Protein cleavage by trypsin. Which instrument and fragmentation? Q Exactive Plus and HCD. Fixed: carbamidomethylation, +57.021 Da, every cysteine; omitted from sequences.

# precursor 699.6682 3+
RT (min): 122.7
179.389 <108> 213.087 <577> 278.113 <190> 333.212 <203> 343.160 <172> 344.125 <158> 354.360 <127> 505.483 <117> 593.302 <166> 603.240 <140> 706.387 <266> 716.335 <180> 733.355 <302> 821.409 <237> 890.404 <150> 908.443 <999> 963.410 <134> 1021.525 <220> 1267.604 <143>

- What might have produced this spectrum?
  1. NYNDLLPDMLSDLMESVK (prob. 99%)

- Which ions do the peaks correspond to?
  908.443: y8
213.087: internal-PD
733.355: b6
706.387: y6
821.409: y7
1021.525: y9
333.212: y3
278.113: b2
716.335: b6-17
343.160: internal-NDL
593.302: y5
1267.604: y11
603.240: b5-17

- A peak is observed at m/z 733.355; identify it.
  That peak, m/z 733.355, is b6: the first 6 residues (NYNDLL), charge 1+.

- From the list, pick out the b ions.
  b2 and b6.

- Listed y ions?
  y3, y5, y6, y7, y8, y9 and y11.